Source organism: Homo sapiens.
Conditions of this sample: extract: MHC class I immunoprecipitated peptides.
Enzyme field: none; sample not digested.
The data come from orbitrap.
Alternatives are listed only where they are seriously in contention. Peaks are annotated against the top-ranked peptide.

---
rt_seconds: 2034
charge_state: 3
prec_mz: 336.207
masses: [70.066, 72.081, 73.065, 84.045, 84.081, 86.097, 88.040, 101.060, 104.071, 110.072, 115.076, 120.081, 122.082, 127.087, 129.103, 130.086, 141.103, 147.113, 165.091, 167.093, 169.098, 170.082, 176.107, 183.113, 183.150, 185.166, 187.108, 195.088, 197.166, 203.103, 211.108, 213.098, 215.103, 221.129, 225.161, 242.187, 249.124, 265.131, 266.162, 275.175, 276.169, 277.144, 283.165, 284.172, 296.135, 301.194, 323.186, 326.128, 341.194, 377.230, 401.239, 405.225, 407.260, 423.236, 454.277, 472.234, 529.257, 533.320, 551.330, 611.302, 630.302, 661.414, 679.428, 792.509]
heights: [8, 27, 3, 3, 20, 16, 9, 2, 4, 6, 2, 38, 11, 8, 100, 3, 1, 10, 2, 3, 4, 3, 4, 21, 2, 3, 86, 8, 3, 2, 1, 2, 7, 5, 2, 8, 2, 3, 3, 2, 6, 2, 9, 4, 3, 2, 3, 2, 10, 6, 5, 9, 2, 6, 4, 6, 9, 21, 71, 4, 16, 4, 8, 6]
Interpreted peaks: 129.103 y1-H2O+; 187.108 a2+; 551.330 y5+; 72.081 Imm-V; 84.081 Imm-K-NH3; 86.097 Imm-L/I; 341.194 y3+; 147.113 y1+; 405.225 internal PLGH; 88.040 a1+; 242.187 internal LK; 679.428 y6+; 70.066 Imm-P; 195.088 internal GH; 215.103 b2+; 276.169 y5++; 110.072 Imm-H; 792.509 y7+; 454.277 y4+; 284.172 y2+; 167.093 internal GH-CO; 266.162 y2-H2O+; 130.086 y1-NH3+; 323.186 y3-H2O+
ID: DVLKPLGHK [almost certain]
Modifications: none
Molecular formula: C46H79N13O12
Calculated monoisotopic mass: 1005.5971 Da
Explained intensity: 66%
Bond coverage: 7 of 8
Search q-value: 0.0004
Protein: Developmentally-regulated GTP-binding protein 1 (DRG1, Q9Y295)
Position in protein: 150-158
Stretches of unproven order: D1-V2